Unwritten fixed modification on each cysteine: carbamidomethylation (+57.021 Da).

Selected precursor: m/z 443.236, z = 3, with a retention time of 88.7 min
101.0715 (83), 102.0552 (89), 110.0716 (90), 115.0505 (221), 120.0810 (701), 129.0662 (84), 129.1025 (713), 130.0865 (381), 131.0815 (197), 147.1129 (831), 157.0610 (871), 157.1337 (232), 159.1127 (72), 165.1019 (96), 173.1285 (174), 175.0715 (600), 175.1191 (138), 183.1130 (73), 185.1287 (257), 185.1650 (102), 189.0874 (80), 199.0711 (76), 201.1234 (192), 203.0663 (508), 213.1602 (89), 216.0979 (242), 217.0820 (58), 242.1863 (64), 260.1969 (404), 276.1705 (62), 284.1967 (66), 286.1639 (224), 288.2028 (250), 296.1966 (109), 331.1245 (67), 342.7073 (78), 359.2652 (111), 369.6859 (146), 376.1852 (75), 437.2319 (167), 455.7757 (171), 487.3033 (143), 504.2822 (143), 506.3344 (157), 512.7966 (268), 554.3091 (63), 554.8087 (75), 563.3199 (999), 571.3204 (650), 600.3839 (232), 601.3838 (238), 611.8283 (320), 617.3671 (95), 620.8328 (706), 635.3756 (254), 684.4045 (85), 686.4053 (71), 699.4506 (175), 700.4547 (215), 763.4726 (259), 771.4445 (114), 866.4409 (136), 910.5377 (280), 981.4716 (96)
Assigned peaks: y9++ 563.3199; y1+ 147.1129; y1-H2O+ 129.1025; y10++ 620.8328; immonium F 120.0810; a2+ 175.0715; b2+ 203.0663; y2+ 260.1969; y1-NH3+ 130.0865; y10-H2O++ 611.8283; y7+ 910.5377; y8++ 512.7966; y6+ 763.4726; y5+ 635.3756; internal-TN 216.0979; y7++ 455.7757; precursor-H2O+++ 437.2319; y4+ 506.3344; y8-NH3++ 504.2822; y3+ 359.2652; internal-VI-CO 185.1650; y5-H2O+ 617.3671; internal-VI 213.1602; immonium E 102.0552; internal-DT-CO 189.0874; internal-DT-H2O 199.0711; y9-NH3++ 554.8087; internal-EFV 376.1852; internal-DTN 331.1245; y2-H2O+ 242.1863; y9-H2O++ 554.3091; internal-FK 276.1705; internal-DT 217.0820
Top candidate: SDTNFKEFVIK [confident]
Chemical formula: C61H94N14O19 | Monoisotopic mass: 1326.6820 Da | Matched intensity: 61% | Species: Homo sapiens | Observed mass: 1326.686 Da | Residues the ladder does not order: none

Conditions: The sample material stems from Homo sapiens. Sample conditions: material: glioblastoma cell line cells. The fragments were produced by HCD.